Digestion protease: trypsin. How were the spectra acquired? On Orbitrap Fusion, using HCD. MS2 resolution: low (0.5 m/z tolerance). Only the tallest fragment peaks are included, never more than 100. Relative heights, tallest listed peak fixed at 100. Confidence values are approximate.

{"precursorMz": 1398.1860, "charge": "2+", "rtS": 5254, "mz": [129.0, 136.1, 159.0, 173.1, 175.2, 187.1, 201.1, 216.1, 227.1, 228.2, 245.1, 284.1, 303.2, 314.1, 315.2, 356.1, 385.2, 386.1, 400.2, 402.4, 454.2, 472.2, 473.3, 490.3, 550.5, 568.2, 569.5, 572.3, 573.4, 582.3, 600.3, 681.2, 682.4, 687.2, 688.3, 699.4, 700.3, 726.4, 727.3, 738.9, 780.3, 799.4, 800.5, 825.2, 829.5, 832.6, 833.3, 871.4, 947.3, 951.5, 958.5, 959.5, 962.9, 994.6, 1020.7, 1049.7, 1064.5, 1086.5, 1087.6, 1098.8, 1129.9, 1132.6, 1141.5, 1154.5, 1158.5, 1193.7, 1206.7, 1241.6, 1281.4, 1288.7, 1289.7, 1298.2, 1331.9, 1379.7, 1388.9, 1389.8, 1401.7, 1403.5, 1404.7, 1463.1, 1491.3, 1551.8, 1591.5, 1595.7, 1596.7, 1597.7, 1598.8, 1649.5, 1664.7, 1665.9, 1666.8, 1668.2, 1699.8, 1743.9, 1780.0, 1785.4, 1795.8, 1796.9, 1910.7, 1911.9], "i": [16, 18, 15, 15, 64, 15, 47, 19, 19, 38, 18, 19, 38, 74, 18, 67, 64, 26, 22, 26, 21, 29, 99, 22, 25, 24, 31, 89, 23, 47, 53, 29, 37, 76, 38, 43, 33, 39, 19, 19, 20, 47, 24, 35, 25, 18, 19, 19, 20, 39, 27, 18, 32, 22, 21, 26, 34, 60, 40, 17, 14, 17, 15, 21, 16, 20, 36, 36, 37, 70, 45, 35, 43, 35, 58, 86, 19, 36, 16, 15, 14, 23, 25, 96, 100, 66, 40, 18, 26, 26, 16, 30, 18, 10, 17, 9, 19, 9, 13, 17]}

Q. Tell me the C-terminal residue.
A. R = arginine.

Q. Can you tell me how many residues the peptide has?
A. Residue count: 25.

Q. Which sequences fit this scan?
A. SLIASQVWDMNFDSDTNAIDVAVKR (0.99)

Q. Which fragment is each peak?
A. 175.2 -> y1, 303.2 -> y2, 402.4 -> y3, 473.3 -> y4, 572.3 -> y5, 687.2 -> y6, 800.5 -> y7, 871.4 -> y8, 1086.5 -> y10, 1288.7 -> y12, 1403.5 -> y13, 1664.7 -> y15, 1795.8 -> y16, 1910.7 -> y17, 1098.8 -> y19 2+, 1241.6 -> y22 2+, 1298.2 -> y23 2+, 201.1 -> b2, 314.1 -> b3, 385.2 -> b4, 472.2 -> b5, 600.3 -> b6, 699.4 -> b7, 454.2 -> b5-H2O, 582.3 -> b6-H2O, 682.4 -> b7-NH3, 173.1 -> a2, 1388.9 -> precursor-H2O 2+, 159.0 -> imm(W), 573.4 -> y5 isotope, 688.3 -> y6 isotope, 1087.6 -> y10 isotope, 1289.7 -> y12 isotope, 1404.7 -> y13 isotope, 1665.9 -> y15 isotope, 1796.9 -> y16 isotope, 1911.9 -> y17 isotope

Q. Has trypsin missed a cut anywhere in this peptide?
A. n = 1; after K24.

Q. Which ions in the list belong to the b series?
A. b2, b3, b4, b5, b6 and b7.

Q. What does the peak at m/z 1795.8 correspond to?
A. The peak at m/z 1795.8 is the ion y16, which here means the last 16 residues (MNFDSDTNAIDVAVKR), charge 1+.

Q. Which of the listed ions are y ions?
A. y1, y2, y3, y4, y5, y6, y7, y8, y10, y12, y13, y15, y16, y17, y19, y22 and y23.